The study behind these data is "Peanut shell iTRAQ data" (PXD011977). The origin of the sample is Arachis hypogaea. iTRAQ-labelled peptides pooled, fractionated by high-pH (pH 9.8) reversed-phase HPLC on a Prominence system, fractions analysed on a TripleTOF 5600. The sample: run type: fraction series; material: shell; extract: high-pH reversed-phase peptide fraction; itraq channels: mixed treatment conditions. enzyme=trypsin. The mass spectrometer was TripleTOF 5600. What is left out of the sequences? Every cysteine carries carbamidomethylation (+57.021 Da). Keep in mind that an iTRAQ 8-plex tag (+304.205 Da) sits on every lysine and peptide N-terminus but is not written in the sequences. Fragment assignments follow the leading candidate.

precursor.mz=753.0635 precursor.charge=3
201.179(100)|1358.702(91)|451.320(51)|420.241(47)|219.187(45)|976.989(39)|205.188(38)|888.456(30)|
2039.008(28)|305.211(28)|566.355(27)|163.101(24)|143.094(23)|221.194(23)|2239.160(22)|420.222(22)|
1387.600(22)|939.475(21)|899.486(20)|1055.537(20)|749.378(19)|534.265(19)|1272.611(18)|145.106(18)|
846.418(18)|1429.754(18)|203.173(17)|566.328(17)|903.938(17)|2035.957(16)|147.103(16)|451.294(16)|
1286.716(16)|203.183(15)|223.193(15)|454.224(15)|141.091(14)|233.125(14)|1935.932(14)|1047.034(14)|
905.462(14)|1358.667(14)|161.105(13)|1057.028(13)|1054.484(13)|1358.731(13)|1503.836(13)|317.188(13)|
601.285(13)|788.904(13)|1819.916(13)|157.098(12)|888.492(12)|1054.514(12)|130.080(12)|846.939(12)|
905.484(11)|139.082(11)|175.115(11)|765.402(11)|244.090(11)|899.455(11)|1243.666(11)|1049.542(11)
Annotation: 420.241 = b(1), 451.320 = y(1), 566.355 = y(2), 749.378 = b(4), 788.904 = b(11)++, 846.418 = b(12)++, 888.456 = b(5)-NH3, 899.486 = y(5), 903.938 = b(13)++, 905.484 = b(5), 1243.666 = b(8), 1358.702 = b(9), 1429.754 = b(10), 1819.916 = y(13)-H2O
Likeliest peptide: DNTNRPIQDAFDDK (prob. 0.99)
Modified residues: only the fixed ones
Elemental formula: C82[13C]14H153N27[15N]2O33
Calculated monoisotopic mass: 2256.1596 Da
Share of listed intensity explained: 29%
Neutral mass: 2256.169 Da